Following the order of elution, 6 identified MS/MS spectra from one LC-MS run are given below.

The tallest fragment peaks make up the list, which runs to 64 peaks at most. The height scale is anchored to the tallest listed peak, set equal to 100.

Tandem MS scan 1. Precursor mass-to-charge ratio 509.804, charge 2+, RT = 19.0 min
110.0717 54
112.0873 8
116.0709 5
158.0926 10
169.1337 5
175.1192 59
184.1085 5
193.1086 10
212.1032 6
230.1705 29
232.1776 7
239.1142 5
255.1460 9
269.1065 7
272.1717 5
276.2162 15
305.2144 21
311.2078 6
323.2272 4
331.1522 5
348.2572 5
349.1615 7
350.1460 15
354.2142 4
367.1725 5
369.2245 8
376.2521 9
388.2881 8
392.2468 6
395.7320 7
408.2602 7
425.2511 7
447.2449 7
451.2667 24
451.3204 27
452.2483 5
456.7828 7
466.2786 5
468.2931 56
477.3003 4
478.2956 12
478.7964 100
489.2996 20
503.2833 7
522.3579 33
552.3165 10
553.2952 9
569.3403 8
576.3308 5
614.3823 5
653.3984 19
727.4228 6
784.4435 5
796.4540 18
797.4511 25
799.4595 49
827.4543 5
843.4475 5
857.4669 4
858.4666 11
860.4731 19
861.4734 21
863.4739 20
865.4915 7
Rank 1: (tmtpro)-VGGGATPR
P(correct): 0.90
Fragment matches: 175.1192 = y1 | 305.2144 = whole tag | 158.0926 = y1-NH3 | 255.1460 = y2-NH3 | 112.0873 = R-NH3 immonium | 272.1717 = y2

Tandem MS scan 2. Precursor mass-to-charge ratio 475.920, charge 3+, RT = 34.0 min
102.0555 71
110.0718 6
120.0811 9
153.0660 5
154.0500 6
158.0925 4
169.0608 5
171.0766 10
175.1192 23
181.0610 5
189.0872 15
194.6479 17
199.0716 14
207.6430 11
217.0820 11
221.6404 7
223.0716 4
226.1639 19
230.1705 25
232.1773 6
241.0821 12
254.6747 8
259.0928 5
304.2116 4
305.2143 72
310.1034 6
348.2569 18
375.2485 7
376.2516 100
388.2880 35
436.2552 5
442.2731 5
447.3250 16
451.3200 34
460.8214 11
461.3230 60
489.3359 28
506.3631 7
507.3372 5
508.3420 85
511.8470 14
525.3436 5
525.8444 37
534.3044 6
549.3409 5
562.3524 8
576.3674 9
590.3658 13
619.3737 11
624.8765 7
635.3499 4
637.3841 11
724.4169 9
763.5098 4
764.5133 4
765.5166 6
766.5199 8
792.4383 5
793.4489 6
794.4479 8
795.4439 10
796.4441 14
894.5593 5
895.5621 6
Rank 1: (tmtpro)-HSFDTPVYR
P(correct): 0.90
Fragment matches: 305.2143 = whole tag | 175.1192 = y1 | 120.0811 = F immonium | 221.6404 = b1^2+ | 110.0718 = H immonium | 534.3044 = y4 | 442.2731 = b1 | 635.3499 = y5 | 158.0925 = y1-NH3

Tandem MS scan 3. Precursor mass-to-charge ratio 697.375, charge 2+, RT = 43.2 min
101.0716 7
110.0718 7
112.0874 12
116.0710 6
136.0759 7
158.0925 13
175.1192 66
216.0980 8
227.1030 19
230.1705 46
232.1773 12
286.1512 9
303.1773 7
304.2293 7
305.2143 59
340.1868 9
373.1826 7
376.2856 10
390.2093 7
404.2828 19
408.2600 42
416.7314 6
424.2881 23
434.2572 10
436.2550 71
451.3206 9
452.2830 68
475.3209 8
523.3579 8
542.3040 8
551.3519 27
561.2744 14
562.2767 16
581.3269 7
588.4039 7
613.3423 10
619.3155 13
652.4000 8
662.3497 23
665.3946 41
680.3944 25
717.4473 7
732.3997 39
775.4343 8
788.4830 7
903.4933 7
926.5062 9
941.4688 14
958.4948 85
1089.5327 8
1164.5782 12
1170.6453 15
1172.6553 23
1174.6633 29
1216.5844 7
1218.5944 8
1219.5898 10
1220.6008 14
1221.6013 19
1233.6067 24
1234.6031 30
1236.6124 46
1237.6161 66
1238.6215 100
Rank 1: (tmtpro)-MPEIGATSQR
P(correct): 0.99
Fragment matches: 958.4948 = y9 | 436.2550 = b1 | 175.1192 = y1 | 305.2143 = whole tag | 408.2600 = a1 | 732.3997 = y7 | 662.3497 = b3 | 941.4688 = y9-NH3 | 158.0925 = y1-NH3 | 619.3155 = y6 | 112.0874 = R-NH3 immonium | 340.1868 = int. PEI | 286.1512 = y2-NH3 | 775.4343 = b4 | 373.1826 = y3-NH3 | 390.2093 = y3 | 101.0716 = Q immonium | 903.4933 = b6 | 303.1773 = y2

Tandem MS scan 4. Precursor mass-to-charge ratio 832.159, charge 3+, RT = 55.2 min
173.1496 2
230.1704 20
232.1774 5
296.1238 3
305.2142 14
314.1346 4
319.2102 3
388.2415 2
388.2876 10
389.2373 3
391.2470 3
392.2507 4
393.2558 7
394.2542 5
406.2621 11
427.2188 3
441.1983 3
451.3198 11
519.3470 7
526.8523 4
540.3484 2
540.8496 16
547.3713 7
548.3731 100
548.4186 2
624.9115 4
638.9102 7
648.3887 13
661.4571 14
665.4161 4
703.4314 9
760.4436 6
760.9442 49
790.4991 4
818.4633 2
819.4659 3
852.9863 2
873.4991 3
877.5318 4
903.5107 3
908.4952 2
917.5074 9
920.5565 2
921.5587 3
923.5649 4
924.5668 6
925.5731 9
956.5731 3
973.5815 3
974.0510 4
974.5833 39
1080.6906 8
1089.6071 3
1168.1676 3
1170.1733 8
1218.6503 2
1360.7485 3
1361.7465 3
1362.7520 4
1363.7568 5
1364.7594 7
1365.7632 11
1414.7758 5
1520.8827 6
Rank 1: (tmtpro)-TIEK(tmtpro)PVEDPSELPK(tmtpro)
P(correct): 0.99
Fragment matches: 548.3731 = y2 | 760.9442 = b8^2+ | 974.5833 = y6 | 540.8496 = b4^2+ | 661.4571 = y3 | 305.2142 = whole tag | 648.3887 = b3 | 406.2621 = b1 | 451.3198 = y1 | 917.5074 = b11^2+ | 703.4314 = b7^2+ | 1080.6906 = b4 | 519.3470 = b2 | 638.9102 = b6^2+ | 1520.8827 = b8 | 1414.7758 = y10 | 314.1346 = int. PSE | 974.0510 = b12^2+ | 790.4991 = y4 | 877.5318 = y5 | 1089.6071 = y7 | 441.1983 = int. PVED | 427.2188 = int. PSEL | 956.5731 = y6-H2O | 296.1238 = int. PSE-H2O | 852.9863 = b10^2+ | 908.4952 = b11-H2O^2+ | 1218.6503 = y8

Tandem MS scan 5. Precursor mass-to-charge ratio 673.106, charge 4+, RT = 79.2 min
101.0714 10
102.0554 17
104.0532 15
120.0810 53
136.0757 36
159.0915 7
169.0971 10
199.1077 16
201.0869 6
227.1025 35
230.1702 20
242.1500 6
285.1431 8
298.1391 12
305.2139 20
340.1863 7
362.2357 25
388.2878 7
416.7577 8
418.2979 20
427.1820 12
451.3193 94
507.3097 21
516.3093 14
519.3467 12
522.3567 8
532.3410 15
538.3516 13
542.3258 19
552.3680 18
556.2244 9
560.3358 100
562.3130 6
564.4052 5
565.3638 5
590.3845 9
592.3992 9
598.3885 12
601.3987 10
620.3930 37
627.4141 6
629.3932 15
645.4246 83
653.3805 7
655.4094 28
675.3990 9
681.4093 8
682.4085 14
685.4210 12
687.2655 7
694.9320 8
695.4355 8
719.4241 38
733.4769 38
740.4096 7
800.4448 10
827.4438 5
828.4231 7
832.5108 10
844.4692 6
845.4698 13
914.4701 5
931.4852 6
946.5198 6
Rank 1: (tmtpro)-TTILPAEEEMPEIMDSFK(tmtpro)
P(correct): 0.90
Fragment matches: 451.3193 = y1 | 120.0810 = F immonium | 733.4769 = b4 | 620.3930 = b3 | 507.3097 = b2 | 305.2139 = whole tag | 102.0554 = E immonium | 104.0532 = M immonium | 685.4210 = y3 | 598.3885 = y2 | 298.1391 = int. PAE | 427.1820 = int. PAEE | 800.4448 = y4 | 592.3992 = a3 | 556.2244 = int. PAEEE | 340.1863 = int. PEI | 687.2655 = int. PAEEEM | 931.4852 = y5

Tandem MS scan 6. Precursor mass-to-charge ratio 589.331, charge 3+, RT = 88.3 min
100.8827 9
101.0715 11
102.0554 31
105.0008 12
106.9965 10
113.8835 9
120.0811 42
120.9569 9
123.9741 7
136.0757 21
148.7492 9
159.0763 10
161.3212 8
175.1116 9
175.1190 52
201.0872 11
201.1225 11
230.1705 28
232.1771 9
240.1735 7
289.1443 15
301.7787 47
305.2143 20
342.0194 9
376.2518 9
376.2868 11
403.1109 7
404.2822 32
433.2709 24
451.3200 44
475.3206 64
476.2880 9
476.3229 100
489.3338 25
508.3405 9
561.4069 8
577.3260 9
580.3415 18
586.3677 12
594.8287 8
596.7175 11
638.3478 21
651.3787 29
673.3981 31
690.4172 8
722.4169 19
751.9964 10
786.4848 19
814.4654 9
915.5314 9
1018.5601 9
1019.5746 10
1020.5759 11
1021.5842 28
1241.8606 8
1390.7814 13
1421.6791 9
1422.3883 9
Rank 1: (tmtpro)-QFAAEEISAQVLR
P(correct): 0.99
Fragment matches: 175.1190 = y1 | 120.0811 = F immonium | 102.0554 = E immonium | 673.3981 = y6 | 651.3787 = b3 | 433.2709 = b1 | 305.2143 = whole tag | 786.4848 = y7 | 722.4169 = b4 | 580.3415 = b2 | 586.3677 = y5 | 101.0715 = Q immonium | 915.5314 = y8

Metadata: Origin (species): Arabidopsis thaliana. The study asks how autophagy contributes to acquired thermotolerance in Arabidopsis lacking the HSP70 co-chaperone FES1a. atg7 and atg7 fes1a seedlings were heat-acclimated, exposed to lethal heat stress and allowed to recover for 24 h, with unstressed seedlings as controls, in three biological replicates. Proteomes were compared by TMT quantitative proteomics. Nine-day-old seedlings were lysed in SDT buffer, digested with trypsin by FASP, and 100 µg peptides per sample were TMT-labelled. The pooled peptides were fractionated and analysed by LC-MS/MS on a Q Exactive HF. Experimental condition: material: seedlings; medium: MS solid medium. Proteins were proteolysed with trypsin. Instrument: Q Exactive HF; fragmentation: HCD.